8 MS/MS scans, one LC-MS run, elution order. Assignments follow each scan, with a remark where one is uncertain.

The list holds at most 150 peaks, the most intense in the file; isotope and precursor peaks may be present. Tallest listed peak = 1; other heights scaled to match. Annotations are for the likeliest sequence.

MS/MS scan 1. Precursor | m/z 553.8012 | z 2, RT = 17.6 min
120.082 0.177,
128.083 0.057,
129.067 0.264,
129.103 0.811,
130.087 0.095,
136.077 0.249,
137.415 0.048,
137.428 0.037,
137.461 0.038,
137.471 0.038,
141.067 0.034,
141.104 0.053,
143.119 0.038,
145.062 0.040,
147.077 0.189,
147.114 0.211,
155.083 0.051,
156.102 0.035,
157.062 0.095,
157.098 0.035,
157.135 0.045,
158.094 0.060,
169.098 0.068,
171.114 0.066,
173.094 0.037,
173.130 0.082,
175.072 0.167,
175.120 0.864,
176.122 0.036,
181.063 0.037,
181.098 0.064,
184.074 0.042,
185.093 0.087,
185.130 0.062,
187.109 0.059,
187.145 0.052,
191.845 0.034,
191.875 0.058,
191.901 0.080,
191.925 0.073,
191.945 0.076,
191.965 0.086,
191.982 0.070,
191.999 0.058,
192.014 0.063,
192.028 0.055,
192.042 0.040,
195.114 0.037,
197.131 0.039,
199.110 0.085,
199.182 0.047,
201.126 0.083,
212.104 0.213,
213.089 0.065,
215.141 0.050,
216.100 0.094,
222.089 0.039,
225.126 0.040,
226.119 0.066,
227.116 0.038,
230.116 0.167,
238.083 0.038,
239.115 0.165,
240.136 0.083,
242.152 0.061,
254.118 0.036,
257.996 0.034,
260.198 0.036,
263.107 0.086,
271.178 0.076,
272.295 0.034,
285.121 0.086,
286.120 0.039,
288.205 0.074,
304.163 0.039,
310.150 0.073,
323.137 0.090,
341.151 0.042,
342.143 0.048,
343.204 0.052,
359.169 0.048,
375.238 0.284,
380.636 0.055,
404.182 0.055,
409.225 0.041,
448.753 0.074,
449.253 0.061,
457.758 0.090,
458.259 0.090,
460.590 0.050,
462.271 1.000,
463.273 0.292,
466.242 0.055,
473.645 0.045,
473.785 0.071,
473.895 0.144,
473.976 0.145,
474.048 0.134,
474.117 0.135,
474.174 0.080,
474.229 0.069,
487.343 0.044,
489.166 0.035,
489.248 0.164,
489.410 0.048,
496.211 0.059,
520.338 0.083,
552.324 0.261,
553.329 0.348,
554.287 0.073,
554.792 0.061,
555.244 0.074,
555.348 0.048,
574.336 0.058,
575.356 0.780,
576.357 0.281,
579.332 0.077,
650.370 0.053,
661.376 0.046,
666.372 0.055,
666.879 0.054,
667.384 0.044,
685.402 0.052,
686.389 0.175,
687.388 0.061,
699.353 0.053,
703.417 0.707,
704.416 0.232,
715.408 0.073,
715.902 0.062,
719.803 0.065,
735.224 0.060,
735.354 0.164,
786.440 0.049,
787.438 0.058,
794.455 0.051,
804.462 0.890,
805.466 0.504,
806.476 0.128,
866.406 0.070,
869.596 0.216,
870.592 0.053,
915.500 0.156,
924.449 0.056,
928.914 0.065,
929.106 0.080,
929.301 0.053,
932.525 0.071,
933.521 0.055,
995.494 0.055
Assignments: 147.077 a2, 157.062 b2-H2O, 158.094 y1-NH3, 173.130 internal-IS-CO, 175.072 b2, 175.120 y1, 176.122 y1 isotope, 201.126 internal-IS, 212.104 internal-QT-H2O, 216.100 internal-SQ, 230.116 internal-QT, 242.152 internal-QI, 271.178 y2-NH3, 285.121 b3-H2O, 288.205 y2, 343.204 y6-H2O²⁺, 375.238 y3, 404.182 b4, 457.758 y8-H2O²⁺, 458.259 y8-H2O²⁺ isotope, 462.271 y4, 463.273 y4 isotope, 575.356 y5, 576.357 y5 isotope, 685.402 y6-H2O, 686.389 y6-NH3, 687.388 y6-NH3 isotope, 703.417 y6, 704.416 y6 isotope, 787.438 y7-NH3, 804.462 y7, 805.466 y7 isotope, 806.476 y7 2nd isotope, 915.500 y8-NH3, 932.525 y8, 933.521 y8 isotope
Candidates:
* SSQTQISSLR - 99%
Modifications: none | Monoisotopic mass: 1105.5728 Da | Specificity: one end was not made by the enzyme

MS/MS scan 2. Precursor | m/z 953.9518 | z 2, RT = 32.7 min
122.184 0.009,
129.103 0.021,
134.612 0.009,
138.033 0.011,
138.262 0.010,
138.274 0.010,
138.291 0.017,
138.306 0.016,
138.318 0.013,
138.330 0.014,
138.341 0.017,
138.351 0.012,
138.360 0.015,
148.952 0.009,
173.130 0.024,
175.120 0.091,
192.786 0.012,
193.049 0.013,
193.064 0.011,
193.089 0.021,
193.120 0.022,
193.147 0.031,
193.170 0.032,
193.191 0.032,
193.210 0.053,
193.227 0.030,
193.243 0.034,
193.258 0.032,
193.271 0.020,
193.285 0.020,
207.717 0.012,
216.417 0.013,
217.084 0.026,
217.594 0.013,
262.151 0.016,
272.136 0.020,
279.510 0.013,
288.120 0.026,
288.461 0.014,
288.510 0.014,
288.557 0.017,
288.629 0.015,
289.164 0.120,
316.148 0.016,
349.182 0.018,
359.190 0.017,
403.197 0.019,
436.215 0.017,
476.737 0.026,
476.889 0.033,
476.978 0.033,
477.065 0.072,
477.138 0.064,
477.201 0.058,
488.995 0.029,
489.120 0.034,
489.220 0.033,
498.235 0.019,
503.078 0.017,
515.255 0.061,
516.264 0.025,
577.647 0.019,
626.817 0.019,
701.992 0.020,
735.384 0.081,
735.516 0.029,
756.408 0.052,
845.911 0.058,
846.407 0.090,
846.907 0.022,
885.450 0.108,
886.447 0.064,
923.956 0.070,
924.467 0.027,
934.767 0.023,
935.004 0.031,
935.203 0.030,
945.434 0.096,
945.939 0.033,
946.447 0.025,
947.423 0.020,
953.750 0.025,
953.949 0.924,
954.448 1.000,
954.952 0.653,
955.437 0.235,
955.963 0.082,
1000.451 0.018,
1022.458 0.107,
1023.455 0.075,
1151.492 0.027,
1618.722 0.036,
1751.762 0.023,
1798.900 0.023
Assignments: 175.120 y1, 217.084 b2, 272.136 y2-NH3, 288.120 b3, 289.164 y2, 498.235 y4-NH3, 515.255 y4, 756.408 y7, 845.911 y15²⁺, 846.407 y15²⁺ isotope, 846.907 y15²⁺ 2nd isotope, 885.450 y8, 886.447 y8 isotope, 945.434 parent-NH3²⁺, 945.939 parent-NH3²⁺ isotope, 946.447 parent-NH3²⁺ 2nd isotope, 953.949 parent²⁺, 954.448 parent²⁺ isotope, 954.952 parent²⁺ 2nd isotope, 1022.458 b9, 1023.455 b9 isotope, 1151.492 b10, 1618.722 b15
Candidates:
* SEAVLQQEDEGALPENR, carrying a sodium ion in place of a proton (+21.982 Da) at an undetermined site - 40%
* none of these - 60%

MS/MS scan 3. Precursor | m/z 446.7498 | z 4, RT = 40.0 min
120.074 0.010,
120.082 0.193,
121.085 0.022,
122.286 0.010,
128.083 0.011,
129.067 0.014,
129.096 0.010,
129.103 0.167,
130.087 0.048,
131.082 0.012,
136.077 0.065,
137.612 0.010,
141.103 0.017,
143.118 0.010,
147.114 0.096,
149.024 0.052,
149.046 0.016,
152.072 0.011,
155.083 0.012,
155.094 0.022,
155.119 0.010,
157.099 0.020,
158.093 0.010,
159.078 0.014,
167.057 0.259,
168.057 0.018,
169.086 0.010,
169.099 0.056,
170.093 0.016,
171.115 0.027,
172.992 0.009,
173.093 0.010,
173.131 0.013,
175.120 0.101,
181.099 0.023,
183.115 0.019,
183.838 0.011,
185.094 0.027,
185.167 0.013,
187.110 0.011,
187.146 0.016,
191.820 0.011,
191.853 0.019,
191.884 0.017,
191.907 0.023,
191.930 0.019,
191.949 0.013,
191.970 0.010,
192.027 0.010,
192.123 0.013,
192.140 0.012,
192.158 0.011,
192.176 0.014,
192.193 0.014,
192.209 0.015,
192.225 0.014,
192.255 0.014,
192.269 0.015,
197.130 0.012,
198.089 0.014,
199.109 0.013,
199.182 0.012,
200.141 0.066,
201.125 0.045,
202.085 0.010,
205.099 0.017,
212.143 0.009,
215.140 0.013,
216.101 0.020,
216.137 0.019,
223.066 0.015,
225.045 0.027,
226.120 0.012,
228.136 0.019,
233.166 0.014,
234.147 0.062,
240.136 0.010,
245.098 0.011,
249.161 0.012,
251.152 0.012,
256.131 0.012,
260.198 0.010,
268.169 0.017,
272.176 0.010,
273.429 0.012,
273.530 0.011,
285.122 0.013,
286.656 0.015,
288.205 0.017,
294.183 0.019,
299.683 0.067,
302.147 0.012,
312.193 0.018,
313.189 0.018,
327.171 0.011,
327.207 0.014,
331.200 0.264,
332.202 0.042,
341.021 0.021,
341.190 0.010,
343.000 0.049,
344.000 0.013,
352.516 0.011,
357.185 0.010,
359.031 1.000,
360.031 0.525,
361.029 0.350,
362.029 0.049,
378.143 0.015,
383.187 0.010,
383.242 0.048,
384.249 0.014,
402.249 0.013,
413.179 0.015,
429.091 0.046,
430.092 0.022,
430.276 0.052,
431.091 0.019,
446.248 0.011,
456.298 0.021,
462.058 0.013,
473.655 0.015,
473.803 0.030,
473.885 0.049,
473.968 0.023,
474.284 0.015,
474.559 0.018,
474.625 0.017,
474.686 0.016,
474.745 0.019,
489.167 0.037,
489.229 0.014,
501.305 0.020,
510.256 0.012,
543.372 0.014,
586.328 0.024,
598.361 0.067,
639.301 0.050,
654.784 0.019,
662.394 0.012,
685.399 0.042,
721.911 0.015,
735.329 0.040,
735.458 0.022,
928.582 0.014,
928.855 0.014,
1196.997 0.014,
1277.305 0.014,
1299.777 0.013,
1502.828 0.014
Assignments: 129.103 y1-H2O, 130.087 y1-NH3, 147.114 y1, 157.099 y3-H2O²⁺, 198.089 b3-H2O, 216.101 b3, 216.137 y2-H2O, 234.147 y2, 285.122 b4-H2O, 299.683 y6²⁺, 313.189 y3-H2O, 331.200 y3, 332.202 y3 isotope, 413.179 b5-H2O, 501.305 y5, 598.361 y6, 685.399 y7
Candidates:
* GGTSQVGSPTLLSPAVPSK selected as M+1 - 90%
Modifications: none | Monoisotopic mass: 1781.9523 Da

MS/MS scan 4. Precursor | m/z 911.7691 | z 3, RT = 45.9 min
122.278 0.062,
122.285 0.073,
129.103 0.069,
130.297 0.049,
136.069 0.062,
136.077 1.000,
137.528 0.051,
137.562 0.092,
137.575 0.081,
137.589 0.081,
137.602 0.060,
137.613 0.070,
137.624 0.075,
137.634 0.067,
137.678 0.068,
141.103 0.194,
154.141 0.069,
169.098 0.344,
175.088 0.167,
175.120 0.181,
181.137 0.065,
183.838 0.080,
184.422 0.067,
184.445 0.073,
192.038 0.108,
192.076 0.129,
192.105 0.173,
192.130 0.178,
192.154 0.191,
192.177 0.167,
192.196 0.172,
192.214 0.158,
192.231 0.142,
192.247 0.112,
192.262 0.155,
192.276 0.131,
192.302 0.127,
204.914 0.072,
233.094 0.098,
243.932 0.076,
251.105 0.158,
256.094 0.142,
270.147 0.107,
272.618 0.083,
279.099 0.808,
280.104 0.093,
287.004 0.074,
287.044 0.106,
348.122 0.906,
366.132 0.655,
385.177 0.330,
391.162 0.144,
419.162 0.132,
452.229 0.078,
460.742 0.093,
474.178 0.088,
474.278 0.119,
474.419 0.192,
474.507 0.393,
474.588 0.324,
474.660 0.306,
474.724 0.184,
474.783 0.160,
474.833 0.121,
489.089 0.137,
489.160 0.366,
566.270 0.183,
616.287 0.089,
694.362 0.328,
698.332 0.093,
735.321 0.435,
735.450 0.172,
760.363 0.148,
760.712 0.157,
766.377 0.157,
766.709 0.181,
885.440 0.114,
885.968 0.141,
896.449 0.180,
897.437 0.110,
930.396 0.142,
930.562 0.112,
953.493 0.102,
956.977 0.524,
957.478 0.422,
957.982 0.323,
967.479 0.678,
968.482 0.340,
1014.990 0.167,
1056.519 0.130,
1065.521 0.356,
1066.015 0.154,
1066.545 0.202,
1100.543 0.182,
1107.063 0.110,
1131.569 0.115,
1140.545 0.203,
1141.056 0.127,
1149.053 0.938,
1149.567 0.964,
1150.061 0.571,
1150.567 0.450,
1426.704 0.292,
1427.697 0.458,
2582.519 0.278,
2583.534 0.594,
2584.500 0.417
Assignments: 136.077 Imm-Y, 175.120 y1, 251.105 a2, 270.147 internal-PAT, 279.099 b2, 280.104 b2 isotope, 348.122 b3-H2O, 366.132 b3, 385.177 internal-PATD, 419.162 b4-H2O, 452.229 y3, 566.270 y4, 694.362 y5, 956.977 y17²⁺, 957.478 y17²⁺ isotope, 957.982 y17²⁺ 2nd isotope, 1056.519 y19-NH3²⁺, 1065.521 y8-NH3, 1100.543 y20²⁺, 1140.545 y21-NH3²⁺, 1141.056 y21-NH3²⁺ isotope, 1149.053 y21²⁺, 1426.704 y11, 1427.697 y11 isotope
Candidates:
* YDSAPATDGSGTALGWTVAW(+31.99)KNNYR - 20%
* YDSAPATDGSGTALGW(+31.99)TVAWKNNYR - 15%
* none of these - 65%
The fragments leave the site open.

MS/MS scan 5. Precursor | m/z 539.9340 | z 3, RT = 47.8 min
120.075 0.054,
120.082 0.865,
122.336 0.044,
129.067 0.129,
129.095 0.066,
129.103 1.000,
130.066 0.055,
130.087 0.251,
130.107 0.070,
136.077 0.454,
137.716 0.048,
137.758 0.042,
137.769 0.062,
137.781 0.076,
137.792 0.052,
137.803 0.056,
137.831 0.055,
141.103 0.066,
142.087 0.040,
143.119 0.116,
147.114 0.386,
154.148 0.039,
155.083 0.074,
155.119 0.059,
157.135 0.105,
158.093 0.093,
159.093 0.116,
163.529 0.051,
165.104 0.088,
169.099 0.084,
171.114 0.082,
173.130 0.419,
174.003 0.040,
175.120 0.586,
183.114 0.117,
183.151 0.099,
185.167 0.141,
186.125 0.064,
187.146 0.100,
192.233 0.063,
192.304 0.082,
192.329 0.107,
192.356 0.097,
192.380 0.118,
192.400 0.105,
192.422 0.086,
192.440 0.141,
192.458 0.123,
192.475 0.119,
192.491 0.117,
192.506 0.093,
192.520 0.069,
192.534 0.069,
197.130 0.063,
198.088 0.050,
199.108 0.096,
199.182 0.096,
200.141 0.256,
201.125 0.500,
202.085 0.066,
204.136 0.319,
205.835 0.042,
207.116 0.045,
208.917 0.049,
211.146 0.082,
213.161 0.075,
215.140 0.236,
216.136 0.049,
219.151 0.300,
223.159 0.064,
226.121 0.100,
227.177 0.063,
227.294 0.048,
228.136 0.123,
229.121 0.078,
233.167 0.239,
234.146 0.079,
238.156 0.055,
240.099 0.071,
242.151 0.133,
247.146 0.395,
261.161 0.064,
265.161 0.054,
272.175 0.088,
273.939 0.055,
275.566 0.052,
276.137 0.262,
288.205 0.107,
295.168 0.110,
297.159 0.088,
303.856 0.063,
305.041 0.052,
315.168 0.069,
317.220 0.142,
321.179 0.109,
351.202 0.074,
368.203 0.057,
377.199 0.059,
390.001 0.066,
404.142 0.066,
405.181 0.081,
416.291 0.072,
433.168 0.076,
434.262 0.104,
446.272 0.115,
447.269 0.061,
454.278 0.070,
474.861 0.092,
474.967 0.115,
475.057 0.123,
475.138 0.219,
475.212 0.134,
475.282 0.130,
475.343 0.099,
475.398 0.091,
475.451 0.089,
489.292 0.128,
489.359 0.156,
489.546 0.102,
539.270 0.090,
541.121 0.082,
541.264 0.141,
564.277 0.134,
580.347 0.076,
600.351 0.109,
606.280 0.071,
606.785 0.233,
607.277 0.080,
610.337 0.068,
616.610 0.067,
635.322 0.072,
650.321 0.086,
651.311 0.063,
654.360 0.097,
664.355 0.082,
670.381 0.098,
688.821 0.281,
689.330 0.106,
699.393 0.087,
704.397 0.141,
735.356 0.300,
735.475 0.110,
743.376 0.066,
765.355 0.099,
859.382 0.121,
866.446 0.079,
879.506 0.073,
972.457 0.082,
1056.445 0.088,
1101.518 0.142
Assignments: 120.082 Imm-F, 129.067 b2, 129.103 y1-H2O, 130.087 y1-NH3, 130.107 y1-H2O isotope, 147.114 y1, 216.136 y2-H2O, 234.146 y2, 242.151 b3, 321.179 y3, 434.262 y4, 606.280 y11-H2O²⁺, 688.821 y12²⁺, 859.382 y8, 972.457 y9, 1101.518 y10
Candidates:
* GALFQEISSNDISSK, carrying a sodium ion in place of a proton (+21.982 Da) at an undetermined site - 90%

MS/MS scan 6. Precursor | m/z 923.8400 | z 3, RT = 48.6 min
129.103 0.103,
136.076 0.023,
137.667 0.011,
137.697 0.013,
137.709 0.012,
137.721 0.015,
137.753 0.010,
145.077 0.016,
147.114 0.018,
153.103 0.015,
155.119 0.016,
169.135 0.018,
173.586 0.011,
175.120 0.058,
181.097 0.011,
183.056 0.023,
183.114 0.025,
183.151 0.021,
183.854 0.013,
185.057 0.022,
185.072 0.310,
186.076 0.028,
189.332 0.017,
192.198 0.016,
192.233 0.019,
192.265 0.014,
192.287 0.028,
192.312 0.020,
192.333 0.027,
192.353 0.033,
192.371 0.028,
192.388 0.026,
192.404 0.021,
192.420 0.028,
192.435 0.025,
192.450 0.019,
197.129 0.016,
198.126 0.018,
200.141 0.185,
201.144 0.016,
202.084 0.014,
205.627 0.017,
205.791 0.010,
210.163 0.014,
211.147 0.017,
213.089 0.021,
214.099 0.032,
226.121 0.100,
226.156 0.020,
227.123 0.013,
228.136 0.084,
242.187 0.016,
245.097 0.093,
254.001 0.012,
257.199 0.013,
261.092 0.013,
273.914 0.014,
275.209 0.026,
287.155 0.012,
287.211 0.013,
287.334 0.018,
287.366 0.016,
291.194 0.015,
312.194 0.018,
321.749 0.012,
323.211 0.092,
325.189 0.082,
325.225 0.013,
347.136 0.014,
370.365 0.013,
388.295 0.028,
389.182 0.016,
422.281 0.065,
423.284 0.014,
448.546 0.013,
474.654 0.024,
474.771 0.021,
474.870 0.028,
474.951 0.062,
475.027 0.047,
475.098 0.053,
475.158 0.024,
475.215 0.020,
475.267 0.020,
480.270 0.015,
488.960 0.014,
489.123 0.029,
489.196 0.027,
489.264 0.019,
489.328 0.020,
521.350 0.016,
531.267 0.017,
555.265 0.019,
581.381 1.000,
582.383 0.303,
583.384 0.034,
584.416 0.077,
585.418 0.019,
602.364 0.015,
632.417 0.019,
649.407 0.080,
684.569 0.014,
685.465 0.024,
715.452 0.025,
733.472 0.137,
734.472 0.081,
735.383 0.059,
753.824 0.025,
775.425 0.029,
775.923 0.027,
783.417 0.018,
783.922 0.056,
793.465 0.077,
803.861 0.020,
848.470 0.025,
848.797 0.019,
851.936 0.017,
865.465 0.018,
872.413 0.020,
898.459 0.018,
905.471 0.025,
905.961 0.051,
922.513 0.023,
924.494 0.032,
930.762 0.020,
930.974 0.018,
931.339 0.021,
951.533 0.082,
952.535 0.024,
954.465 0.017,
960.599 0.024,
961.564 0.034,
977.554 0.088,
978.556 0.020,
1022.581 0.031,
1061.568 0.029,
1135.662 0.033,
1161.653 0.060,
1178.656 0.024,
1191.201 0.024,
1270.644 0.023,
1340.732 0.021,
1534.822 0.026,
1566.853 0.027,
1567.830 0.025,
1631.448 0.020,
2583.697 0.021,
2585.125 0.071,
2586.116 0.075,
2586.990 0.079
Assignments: 129.103 y1-H2O, 136.076 Imm-Y, 147.114 y1, 200.141 a2, 201.144 a2 isotope, 228.136 b2, 257.199 y2-H2O, 275.209 y2, 325.189 b3, 388.295 y3, 480.270 y8-H2O²⁺, 584.416 y5, 585.418 y5 isotope, 649.407 b6, 685.465 y6, 783.417 y13²⁺, 905.471 y15²⁺, 960.599 b9, 977.554 y8, 978.556 y8 isotope, 1340.732 y11
Candidates:
* NLPPKVPITPM(+15.99)PQYSIM(+31.99)ETPVLKK - 35%
* none of these - 65%

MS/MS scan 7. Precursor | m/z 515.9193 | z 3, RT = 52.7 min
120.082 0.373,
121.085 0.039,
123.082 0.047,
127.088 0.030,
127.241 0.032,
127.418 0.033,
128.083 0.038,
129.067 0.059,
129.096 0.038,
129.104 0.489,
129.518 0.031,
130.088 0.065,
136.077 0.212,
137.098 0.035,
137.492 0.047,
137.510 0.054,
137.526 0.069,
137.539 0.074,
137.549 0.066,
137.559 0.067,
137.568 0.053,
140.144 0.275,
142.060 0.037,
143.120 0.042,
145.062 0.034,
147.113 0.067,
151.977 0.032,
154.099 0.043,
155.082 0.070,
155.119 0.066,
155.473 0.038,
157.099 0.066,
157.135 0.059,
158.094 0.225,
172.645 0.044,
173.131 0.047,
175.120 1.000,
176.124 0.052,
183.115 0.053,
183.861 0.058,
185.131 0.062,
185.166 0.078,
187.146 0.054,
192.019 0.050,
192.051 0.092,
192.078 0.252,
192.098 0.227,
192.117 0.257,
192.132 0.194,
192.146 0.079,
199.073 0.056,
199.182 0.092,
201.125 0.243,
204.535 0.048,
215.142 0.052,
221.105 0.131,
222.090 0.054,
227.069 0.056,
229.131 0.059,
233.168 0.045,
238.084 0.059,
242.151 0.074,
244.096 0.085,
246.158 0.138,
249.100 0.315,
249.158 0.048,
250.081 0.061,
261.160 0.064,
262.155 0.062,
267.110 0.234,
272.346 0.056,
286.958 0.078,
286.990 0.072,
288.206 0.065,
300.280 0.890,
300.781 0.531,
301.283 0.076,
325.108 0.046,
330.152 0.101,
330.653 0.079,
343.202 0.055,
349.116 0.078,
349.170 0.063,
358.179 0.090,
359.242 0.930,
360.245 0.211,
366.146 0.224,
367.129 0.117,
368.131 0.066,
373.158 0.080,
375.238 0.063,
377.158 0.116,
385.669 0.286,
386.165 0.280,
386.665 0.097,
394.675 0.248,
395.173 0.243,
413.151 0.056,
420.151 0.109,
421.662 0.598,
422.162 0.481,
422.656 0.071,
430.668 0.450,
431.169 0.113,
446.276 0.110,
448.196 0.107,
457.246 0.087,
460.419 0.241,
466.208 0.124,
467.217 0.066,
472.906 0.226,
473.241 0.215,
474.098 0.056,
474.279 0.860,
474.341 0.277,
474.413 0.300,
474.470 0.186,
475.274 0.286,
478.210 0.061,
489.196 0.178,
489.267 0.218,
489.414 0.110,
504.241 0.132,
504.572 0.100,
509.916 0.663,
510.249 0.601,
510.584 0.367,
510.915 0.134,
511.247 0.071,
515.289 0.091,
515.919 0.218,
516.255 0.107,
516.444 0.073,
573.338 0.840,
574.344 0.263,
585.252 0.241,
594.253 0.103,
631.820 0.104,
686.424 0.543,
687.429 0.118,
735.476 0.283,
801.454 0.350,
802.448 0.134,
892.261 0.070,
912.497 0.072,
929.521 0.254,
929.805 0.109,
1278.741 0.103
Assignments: none
Candidates: unknown

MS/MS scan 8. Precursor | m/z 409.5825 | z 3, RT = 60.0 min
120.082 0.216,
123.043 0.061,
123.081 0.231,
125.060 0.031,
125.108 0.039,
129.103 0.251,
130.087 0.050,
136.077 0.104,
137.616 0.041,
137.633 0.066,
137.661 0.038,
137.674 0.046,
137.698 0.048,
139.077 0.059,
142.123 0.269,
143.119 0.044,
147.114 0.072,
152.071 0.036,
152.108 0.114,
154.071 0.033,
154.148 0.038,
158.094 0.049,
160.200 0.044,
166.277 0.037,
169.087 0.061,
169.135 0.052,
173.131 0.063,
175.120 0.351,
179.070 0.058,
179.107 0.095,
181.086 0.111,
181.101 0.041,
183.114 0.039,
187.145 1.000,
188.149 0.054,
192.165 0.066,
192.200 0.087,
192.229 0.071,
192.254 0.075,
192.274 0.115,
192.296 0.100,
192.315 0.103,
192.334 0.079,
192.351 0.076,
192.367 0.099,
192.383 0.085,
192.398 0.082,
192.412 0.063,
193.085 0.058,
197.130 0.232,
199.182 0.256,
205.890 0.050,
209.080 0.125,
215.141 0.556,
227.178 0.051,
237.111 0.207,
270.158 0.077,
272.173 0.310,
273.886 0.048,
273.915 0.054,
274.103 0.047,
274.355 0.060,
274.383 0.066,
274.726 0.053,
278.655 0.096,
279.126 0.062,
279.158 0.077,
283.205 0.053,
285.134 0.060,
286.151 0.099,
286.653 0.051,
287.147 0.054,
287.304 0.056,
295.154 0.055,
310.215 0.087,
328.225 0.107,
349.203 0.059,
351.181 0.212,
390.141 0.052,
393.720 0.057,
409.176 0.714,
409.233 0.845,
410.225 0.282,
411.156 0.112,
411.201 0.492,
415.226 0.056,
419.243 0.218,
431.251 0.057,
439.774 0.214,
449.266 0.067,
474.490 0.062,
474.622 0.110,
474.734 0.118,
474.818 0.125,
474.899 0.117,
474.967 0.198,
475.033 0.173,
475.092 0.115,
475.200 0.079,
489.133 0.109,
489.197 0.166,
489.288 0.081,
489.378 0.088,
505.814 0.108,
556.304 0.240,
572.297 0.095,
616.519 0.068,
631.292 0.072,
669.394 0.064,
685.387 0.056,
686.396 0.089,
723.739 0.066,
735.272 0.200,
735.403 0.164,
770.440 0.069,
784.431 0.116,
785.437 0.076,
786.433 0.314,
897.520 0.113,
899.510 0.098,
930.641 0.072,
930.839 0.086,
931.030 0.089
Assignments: 120.082 Imm-F, 158.094 y1-NH3, 175.120 y1, 187.145 a2, 188.149 a2 isotope, 197.130 b2-H2O, 215.141 b2, 272.173 y2, 310.215 b3-H2O, 328.225 b3, 393.720 y6²⁺, 419.243 y3, 572.297 y4, 685.387 y5, 786.433 y6, 899.510 y7
Candidates:
* LTLLTLH(+15.99)FPR - 35%
* none of these - 65%

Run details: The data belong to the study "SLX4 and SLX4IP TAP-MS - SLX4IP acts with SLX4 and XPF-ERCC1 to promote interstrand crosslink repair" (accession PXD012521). The sample derives from Homo sapiens. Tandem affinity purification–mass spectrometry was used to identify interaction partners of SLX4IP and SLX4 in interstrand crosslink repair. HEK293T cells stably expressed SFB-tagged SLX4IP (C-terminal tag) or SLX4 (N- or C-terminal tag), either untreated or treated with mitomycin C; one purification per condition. Streptavidin then S-protein bead tandem affinity purification from HEK293T lysates; SDS-PAGE, in-gel trypsin digestion; nanoLC (Reprosil C18, 75-min gradient) on Q Exactive Plus, data-dependent MS/MS. Experimental condition: strain: HEK293T; material: cells; treatment: mitomycin C; dose: 100 ng/ml; time: 24 h; extract: tandem affinity purification (streptavidin and S-protein beads). Protease: trypsin. Fragmented by HCD.